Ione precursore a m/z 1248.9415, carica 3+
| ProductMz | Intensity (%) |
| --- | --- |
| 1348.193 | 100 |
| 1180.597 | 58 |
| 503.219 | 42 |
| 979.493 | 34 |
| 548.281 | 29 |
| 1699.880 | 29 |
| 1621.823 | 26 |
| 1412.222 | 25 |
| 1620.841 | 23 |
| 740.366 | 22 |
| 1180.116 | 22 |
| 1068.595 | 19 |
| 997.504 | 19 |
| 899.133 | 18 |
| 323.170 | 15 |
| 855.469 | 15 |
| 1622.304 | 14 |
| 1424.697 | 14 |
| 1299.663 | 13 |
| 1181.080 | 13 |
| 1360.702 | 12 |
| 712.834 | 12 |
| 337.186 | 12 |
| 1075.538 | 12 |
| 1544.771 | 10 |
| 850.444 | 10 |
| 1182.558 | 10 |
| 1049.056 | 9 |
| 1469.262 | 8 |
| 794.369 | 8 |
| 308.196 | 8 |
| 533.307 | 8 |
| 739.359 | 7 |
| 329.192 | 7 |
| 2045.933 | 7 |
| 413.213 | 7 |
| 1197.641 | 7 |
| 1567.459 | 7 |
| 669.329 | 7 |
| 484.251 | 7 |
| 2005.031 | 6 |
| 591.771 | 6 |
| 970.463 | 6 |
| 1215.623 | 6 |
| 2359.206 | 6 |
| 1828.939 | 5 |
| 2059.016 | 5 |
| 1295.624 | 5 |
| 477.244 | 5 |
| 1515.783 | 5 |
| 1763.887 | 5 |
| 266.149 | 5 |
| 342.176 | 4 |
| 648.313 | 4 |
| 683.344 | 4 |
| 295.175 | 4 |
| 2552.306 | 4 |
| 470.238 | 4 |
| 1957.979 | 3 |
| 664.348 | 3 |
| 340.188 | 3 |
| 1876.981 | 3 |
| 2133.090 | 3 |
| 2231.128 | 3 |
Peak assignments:
y8: 1068.595
y9 +E: 1197.641
y10 +Y: 1360.702
y13 +PEI: 1699.880
y13^2+: 850.444
y14 +E: 1828.939
y15 +E: 1957.979
y15^2+: 979.493
y16 +T: 2059.016
y27^2+: 1621.823
b5: 503.219
b12^2+: 591.771
b13 +I: 1295.624
b13^2+: 648.313
b14^2+ +E: 712.834
b15^2+ +Y: 794.369
b19: 2045.933
y9-NH3: 1180.597
int(PPA): 266.149
int(PPAA): 337.186
int(PEI): 340.188
Sequence: SRGSDPPAADVEIEYVTEEPEIYEPNFIFFKR (prob. 90%)
Modifications: none
Elemental formula: C171H250N40O55
Cleavages seen: 12 of 31
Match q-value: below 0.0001
Source protein: Splicing factor 3B subunit 2 (Sf3b2, Q3UJB0)
Position in protein: 340-371
Residues whose order the peaks leave open: S1-D5, P6-E12, P20-I22, P25-R32

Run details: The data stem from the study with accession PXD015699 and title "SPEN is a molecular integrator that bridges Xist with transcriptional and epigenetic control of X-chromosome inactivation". The sample was taken from Mus musculus. Sample conditions: material: nuclear extract; extract: GFP-trap immunoprecipitate. Digestion: trypsin. Measured on Q Exactive HF-X (HCD).